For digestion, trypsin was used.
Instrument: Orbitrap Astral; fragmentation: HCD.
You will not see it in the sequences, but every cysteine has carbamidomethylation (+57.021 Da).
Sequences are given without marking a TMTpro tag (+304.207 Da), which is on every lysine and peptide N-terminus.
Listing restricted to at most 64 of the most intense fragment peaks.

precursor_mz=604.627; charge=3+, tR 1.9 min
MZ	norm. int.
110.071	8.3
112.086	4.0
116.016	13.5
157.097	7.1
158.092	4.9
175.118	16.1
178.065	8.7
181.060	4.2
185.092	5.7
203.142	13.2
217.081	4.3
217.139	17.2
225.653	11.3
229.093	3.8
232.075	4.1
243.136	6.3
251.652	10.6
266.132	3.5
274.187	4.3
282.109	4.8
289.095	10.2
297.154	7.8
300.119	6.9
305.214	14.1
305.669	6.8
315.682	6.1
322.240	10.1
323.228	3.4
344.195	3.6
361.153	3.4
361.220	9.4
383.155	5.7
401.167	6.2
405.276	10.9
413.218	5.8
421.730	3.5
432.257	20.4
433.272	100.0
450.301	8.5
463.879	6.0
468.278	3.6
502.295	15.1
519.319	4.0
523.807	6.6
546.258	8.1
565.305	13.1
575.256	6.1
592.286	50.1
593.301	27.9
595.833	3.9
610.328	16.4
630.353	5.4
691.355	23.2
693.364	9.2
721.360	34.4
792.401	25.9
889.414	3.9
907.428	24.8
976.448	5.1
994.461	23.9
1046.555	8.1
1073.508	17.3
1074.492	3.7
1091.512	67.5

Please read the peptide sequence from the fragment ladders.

Precursor record: m/z 604.627 | charge 3+ | neutral mass 1810.859 Da.

Here is the y series, read from the C-terminus and starting from water plus a proton (19.018):
y1 175.118: +156.100 = R
y2 274.187: +99.069 = V
y3 361.220: +87.033 = S
y4 432.257: +71.037 = A
y5 592.286: +160.029 = C(+57.02)
y6 691.355: +99.069 = V
y7 792.401: +101.046 = T
y8 907.428: +115.027 = D
y9 994.461: +87.033 = S
y10 1091.512: +97.051 = P
Whole peptide (MH+) minus the last y ion: 720.35 = an open gap

b ions in order from the N-terminus, measured from a proton (1.007):
b1 433.272: +432.265 = Q with the terminal +304.21
b2 593.301: +160.029 = C(+57.02)
b3 721.360: +128.059 = Q

The peptide comes out as QCQPSDTVCASVR, calculated mass 1810.863 Da.

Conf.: firm
Marked peaks: 112.086 -> Imm-R-NH3; 157.097 -> internal PS-CO; 158.092 -> y1-NH3; 175.118 -> y1; 185.092 -> internal PS; 217.081 -> internal DT; 232.075 -> internal CA; 274.187 -> y2; 282.109 -> internal PSD-H2O; 289.095 -> internal CQ; 300.119 -> internal PSD; 305.214 -> tag ion; 344.195 -> y3-NH3; 361.153 -> internal TVC; 361.220 -> y3; 401.167 -> internal PSDT; 405.276 -> a1; 432.257 -> y4; 433.272 -> b1; 546.258 -> y10²⁺; 565.305 -> a2; 575.256 -> y5-NH3; 592.286 -> y5; 593.301 -> b2; 691.355 -> y6; 693.364 -> a3; 721.360 -> b3; 792.401 -> y7; 889.414 -> y8-H2O; 907.428 -> y8; 976.448 -> y9-H2O; 994.461 -> y9; 1073.508 -> y10-H2O; 1074.492 -> y10-NH3; 1091.512 -> y10